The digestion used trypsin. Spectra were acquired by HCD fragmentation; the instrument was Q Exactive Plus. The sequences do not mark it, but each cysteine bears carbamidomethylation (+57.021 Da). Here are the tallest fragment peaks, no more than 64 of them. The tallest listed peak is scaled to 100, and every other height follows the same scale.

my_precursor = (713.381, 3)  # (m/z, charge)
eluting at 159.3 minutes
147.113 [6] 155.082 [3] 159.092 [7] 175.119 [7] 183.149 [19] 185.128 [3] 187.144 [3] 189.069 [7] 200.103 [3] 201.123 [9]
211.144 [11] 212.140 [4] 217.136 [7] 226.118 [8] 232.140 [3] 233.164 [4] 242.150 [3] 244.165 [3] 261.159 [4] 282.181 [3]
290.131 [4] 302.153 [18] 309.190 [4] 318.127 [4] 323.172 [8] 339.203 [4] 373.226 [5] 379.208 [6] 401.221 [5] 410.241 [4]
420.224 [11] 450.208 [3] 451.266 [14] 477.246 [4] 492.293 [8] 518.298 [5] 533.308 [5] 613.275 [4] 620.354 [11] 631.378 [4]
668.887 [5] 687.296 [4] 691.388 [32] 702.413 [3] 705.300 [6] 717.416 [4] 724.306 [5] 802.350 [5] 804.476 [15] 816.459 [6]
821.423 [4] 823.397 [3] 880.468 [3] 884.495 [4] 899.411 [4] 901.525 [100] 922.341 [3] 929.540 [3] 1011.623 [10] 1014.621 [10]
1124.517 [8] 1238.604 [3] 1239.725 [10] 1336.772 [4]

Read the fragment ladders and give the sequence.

Precursor (3+) at m/z 713.381: neutral mass 2137.121 Da.

y ladder (C-terminus first), start = water + proton (19.018):
y1 175.119: +156.101 = R
y2 232.140: +57.021 = G
y3 379.208: +147.068 = F
y4 492.293: +113.085 = L/I
y5 620.354: +128.061 = Q
y6 691.388: +71.034 = A
y7 804.476: +113.088 = L/I
y8 901.525: +97.049 = P
y? 1239.725: +338.200 = an open gap
y? 1336.772: +97.047 = P
Last y -> MH+ (whole peptide): 801.36 = an open gap

The b ions, taken from the N-terminus, build up from a proton (1.007):
b2 189.069: +188.062 = a gap that could be G + M, or S + T
b3 302.153: +113.084 = L/I
b4 401.221: +99.068 = V
b? 705.300: +304.079 = an open gap
b? 899.411: +194.111 = perhaps P + P
b? 1124.517: +225.106 = a gap that could be P + Q

b 705.300 plus y 1336.772 differs from the neutral mass plus two protons by 97.06 = P
b 1124.517 plus y 901.525 differs from the neutral mass plus two protons by 113.09 = L/I

That gives (188.062 Da)LV(304.079 Da)PP(225.106 Da)LPLAQLFGR; these steps do not settle the rest. I and L are not distinguished.

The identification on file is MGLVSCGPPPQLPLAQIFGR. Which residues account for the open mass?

MG accounts for the 188.062 gap (calc. 188.062).
SC(cam)G accounts for the 304.079 gap (calc. 304.084).
PQ accounts for the 225.106 gap (calc. 225.111).
Total: 2137.118 Da calculated, 2137.121 Da from the precursor.

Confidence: firm, 99%
Peak labels: internal GP 155.082, y1 175.119, internal LP-CO 183.149, internal LA 185.128, b2 189.069, internal AQ 200.103, internal LP 211.144, internal PQ 226.118, y2 232.140, internal IF-CO 233.164, internal QL 242.150, internal IF 261.159, internal PLA 282.181, b3 302.153, internal PPQ 323.172, internal PQL 339.203, a4 373.226, y3 379.208, b4 401.221, internal PLAQ 410.241, internal PPPQ 420.224, y8²⁺ 451.266, y4 492.293, internal PPPQL 533.308, y5 620.354, y12²⁺ 668.887, b7-H2O 687.296, y6 691.388, b7 705.300, y13²⁺ 717.416, y7 804.476, y8-NH3 884.495, b9 899.411, y8 901.525, b11 1124.517, y11 1239.725, y12 1336.772